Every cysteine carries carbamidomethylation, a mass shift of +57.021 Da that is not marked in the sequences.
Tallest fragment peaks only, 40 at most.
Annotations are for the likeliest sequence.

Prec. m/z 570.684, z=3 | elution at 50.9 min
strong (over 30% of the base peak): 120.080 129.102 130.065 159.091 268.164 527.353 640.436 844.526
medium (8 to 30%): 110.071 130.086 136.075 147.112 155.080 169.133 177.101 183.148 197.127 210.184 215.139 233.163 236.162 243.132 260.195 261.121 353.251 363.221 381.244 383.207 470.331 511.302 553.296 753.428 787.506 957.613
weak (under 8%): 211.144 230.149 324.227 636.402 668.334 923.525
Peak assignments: {"147.112": "y1", "260.195": "y2", "470.331": "y4", "527.353": "y5", "640.436": "y6", "787.506": "y7", "844.526": "y8", "957.613": "y9", "243.132": "b2", "753.428": "b6", "923.525": "b8", "129.102": "y1-H2O", "130.086": "y1-NH3", "215.139": "a2", "155.080": "int(GP)", "169.133": "int(PV-CO)", "183.148": "int(PI-CO)", "197.127": "int(PV)", "211.144": "int(PI)", "268.164": "int(LGP)", "324.227": "int(PII)", "383.207": "int(PVW)", "511.302": "int(KPVW)", "120.080": "imm(F)", "159.091": "imm(W)"}
Matches:
* IEKPVWLGFLGPIIK (confident)
Formula: C86H136N18O18
Calculated mass: 1709.0280 Da
Matched intensity: 76%
Protein's organism: Homo sapiens
Precursor neutral mass: 1709.030 Da

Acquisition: The sample is from Homo sapiens. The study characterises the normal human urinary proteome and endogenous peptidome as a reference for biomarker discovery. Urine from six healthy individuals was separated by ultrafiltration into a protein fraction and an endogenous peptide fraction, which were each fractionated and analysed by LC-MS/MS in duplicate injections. Sample details: material: urine; clinical group: healthy; extract: protein fraction (ultrafiltration retentate, digested); fraction: fraction 6; method: LC-MS/MS, Q Exactive. Acquired with HCD fragmentation.